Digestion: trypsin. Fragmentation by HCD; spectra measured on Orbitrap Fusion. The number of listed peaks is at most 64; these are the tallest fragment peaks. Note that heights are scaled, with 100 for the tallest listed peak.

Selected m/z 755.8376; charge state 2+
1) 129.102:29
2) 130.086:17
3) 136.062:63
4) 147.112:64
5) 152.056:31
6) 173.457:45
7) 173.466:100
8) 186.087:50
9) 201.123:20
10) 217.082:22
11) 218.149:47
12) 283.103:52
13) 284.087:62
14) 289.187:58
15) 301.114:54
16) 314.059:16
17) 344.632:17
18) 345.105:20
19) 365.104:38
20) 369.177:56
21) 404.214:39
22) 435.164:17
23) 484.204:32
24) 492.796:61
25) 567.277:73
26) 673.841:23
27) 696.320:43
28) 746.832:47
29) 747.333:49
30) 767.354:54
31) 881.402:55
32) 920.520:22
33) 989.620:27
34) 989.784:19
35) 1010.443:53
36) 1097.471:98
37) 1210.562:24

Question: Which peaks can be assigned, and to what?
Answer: 147.112 = y1 +K, 218.149 = y2 +A, 289.187 = y3 +A, 404.214 = y4 +D, 567.277 = y5 +Y, 696.320 = y6 +E, 767.354 = y7 +A, 881.402 = y8 +N, 1010.443 = y9 +E, 1097.471 = y10 +S, 1210.562 = y11 +L, 186.087 = b2 +QG, 301.114 = b3 +D, 129.102 = y1-H2O, 130.086 = y1-NH3, 201.123 = y2-NH3, 283.103 = b3-H2O, 284.087 = b3-NH3, 484.204 = b5-NH3, 746.832 = precursor-H2O^2, 217.082 = int SE, 747.333 = precursor-H2O^2 13C

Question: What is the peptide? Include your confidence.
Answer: QGDLSENAEYDAAK 0.99

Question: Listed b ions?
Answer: b2 and b3.

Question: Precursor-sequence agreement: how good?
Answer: Calculation gives m/z 755.8364, hence an error of +1.5 ppm.